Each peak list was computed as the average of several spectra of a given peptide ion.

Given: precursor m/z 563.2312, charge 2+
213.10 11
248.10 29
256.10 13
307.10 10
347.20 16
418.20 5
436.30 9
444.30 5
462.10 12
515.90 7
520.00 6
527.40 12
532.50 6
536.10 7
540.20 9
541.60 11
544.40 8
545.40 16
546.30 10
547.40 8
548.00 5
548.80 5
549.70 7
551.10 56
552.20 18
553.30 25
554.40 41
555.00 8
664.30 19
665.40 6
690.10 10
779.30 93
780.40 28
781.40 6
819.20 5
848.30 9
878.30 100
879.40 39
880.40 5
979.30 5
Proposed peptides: {"SC[Carbamidomethyl]VDIDEC[Carbamidomethyl]K": 0.99}
Formula: C43H72N12O19S2 | Calculated monoisotopic mass: 1124.4478 Da | Bond coverage: 8 of 8 | Protein match: Low-density lipoprotein receptor-related protein 2 (Lrp2, P98158) | Location: 3151-3159 | Order not shown by the fragments: none
Fragment ions: 878.30 y7+ | 779.30 y6+ | 551.10 y4+ | 554.40 precursor-H2O++ | 879.40 y7+ iso1 | 248.10 b2+ | 780.40 y6+ iso1 | 664.30 y5+ | 552.20 y4+ iso1 | 347.20 b3+ | 462.10 b4+ | 690.10 b6+ | 307.10 y2+ | 436.30 y3+ | 555.00 precursor-NH3++ | 665.40 y5+ iso1 | 520.00 y8++ | 819.20 b7+ | 418.20 y3-H2O+ | 979.30 b8+ | 444.30 b4-H2O+

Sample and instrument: Source organism: Rattus norvegicus. How were the ions fragmented? By CID. MS2 resolution: low (0.5 m/z tolerance).